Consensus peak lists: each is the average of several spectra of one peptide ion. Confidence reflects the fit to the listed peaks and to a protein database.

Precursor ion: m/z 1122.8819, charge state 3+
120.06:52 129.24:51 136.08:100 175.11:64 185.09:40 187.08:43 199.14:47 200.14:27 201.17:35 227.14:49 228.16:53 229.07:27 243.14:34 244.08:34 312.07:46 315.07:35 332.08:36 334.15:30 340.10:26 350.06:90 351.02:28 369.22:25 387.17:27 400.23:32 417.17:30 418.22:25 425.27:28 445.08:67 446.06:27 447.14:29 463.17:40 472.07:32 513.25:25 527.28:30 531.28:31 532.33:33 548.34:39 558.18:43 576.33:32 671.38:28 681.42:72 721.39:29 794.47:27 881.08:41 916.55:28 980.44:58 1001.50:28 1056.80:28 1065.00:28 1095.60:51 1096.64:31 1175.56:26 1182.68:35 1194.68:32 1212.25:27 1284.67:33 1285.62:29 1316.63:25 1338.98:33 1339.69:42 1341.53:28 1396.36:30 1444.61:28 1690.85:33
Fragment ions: y1 175.11, y2 312.07, y3 425.27, y5 681.42, y6 794.47, y7 980.44, y8 1095.60, y9 1194.68, y11 1444.61, y15++ 881.08, y20++ 1182.68, y23++ 1339.69, y24++ 1396.36, b2 187.08, b3 350.06, b4 463.17, b5 576.33, b3-H2O 332.08, b6-H2O 671.38, y8++ or a5 548.34, imm(Y) 136.08, b3 M+1 351.02, y8 M+1 1096.64
Best candidate: EGYLLLSNLVEDQ(deam)MAGTSSYVDWIQQIHR
Estimated probability: 75%
Alternative assignments: EGYLLLSN(deam)LVEDQMAGTSSYVDWIQQIHR - 20%

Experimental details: Sampled organism(s): Zea mays. Peptides were fragmented with HCD. Fragment masses are of low resolution, good to about 0.5 m/z.